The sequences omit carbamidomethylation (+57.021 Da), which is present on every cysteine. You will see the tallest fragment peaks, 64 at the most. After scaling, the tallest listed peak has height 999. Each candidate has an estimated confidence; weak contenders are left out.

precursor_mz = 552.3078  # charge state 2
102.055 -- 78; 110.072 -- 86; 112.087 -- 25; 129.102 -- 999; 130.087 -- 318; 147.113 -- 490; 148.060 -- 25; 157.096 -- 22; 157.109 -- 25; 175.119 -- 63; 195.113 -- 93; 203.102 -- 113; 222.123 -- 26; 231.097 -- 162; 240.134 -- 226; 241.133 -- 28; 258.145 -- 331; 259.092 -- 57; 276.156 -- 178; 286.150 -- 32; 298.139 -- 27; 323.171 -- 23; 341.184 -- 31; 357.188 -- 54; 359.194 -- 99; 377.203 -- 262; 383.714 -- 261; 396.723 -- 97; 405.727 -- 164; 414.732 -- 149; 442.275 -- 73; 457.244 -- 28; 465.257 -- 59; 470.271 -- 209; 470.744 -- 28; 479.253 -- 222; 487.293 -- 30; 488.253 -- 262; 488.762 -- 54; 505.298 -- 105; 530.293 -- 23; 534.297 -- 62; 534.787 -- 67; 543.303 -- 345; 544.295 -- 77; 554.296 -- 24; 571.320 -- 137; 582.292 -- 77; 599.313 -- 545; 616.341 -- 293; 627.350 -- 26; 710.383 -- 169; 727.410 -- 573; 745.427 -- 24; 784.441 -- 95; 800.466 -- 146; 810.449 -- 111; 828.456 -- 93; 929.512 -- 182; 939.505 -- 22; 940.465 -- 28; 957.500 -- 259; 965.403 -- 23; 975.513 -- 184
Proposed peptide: REALEKTEK (prob. 0.99)
Elemental formula: C46H82N14O17
Calculated monoisotopic mass: 1102.5982 Da
Mass error: +2.5 ppm
Intensity explained: 71%
Species: Homo sapiens
Observed mass: 1102.601 Da
Peaks accounted for:
102.055 -- 78 (imm E); 110.072 -- 86 (n/a); 112.087 -- 25 (imm R-NH3); 129.102 -- 999 (y1-H2O); 130.087 -- 318 (y1-NH3); 147.113 -- 490 (y1); 148.060 -- 25 (n/a); 157.096 -- 22 (n/a); 157.109 -- 25 (n/a); 175.119 -- 63 (n/a); 195.113 -- 93 (n/a); 203.102 -- 113 (int(TE-CO)); 222.123 -- 26 (n/a); 231.097 -- 162 (int(TE)); 240.134 -- 226 (n/a); 241.133 -- 28 (n/a); 258.145 -- 331 (y2-H2O); 259.092 -- 57 (n/a); 276.156 -- 178 (y2); 286.150 -- 32 (b2); 298.139 -- 27 (n/a); 323.171 -- 23 (n/a); 341.184 -- 31 (n/a); 357.188 -- 54 (b3); 359.194 -- 99 (y3-H2O); 377.203 -- 262 (y3); 383.714 -- 261 (n/a); 396.723 -- 97 (n/a); 405.727 -- 164 (b7-H2O^2); 414.732 -- 149 (b7^2); 442.275 -- 73 (a4); 457.244 -- 28 (n/a); 465.257 -- 59 (n/a); 470.271 -- 209 (b4); 470.744 -- 28 (b8-NH3^2); 479.253 -- 222 (b8^2); 487.293 -- 30 (n/a); 488.253 -- 262 (n/a); 488.762 -- 54 (n/a); 505.298 -- 105 (y4); 530.293 -- 23 (n/a); 534.297 -- 62 (n/a); 534.787 -- 67 (n/a); 543.303 -- 345 (precursor-H2O^2); 544.295 -- 77 (n/a); 554.296 -- 24 (n/a); 571.320 -- 137 (a5); 582.292 -- 77 (b5-NH3); 599.313 -- 545 (b5); 616.341 -- 293 (n/a); 627.350 -- 26 (n/a); 710.383 -- 169 (b6-NH3); 727.410 -- 573 (b6); 745.427 -- 24 (n/a); 784.441 -- 95 (n/a); 800.466 -- 146 (a7); 810.449 -- 111 (b7-H2O); 828.456 -- 93 (b7); 929.512 -- 182 (n/a); 939.505 -- 22 (n/a); 940.465 -- 28 (b8-NH3); 957.500 -- 259 (b8); 965.403 -- 23 (n/a); 975.513 -- 184 (n/a)

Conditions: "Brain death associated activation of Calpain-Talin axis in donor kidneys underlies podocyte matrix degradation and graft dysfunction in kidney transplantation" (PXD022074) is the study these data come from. Taxon: Homo sapiens. Sample details: run type: fraction series; material: kidney cortex biopsy, pooled; fraction: gel slice 08. Protease: trypsin. The mass spectrometer used for acquisition was Q Exactive HF.